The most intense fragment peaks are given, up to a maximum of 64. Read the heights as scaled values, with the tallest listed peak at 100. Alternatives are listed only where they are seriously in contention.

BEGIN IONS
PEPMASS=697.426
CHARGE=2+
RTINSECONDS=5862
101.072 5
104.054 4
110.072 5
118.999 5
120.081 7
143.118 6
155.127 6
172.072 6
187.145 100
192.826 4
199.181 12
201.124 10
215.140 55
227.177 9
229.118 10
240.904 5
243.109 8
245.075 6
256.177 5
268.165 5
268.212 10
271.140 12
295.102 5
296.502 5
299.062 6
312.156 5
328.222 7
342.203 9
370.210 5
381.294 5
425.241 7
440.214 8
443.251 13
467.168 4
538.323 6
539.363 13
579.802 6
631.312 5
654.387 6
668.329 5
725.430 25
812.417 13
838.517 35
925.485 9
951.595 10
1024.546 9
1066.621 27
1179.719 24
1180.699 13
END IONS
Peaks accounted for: 155.127 = y1 | 187.145 = a2 | 199.181 = internal LL-CO | 201.124 = internal LD-CO | 215.140 = b2 | 227.177 = internal LL | 229.118 = internal LD | 268.212 = y2 | 328.222 = b3 | 342.203 = internal LLD | 381.294 = y3 | 425.241 = b4-H2O | 443.251 = b4 | 538.323 = b5-H2O | 539.363 = y5 | 654.387 = y6 | 725.430 = y7 | 838.517 = y8 | 951.595 = y9 | 1066.621 = y10 | 1179.719 = y11
Shortlist:
- TLLDILADGTILK[Label:13C(6)15N(2)], 99%
Mods: a heavy SILAC label on K13 | Molecular formula: C57[13C]6H112N12[15N]2O20 | Share of listed intensity explained: 69% | Bonds covered: 10 of 12 | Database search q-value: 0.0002 | Measured neutral mass: 1392.837 Da

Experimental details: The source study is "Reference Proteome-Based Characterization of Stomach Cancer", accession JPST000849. The sample analysed here came from Homo sapiens. Recorded for this sample: strain: SNU-16; material: cells; health: stomach cancer; fraction: fraction 6. The protease here was trypsin. Spectra were acquired by HCD fragmentation; the instrument was Q Exactive.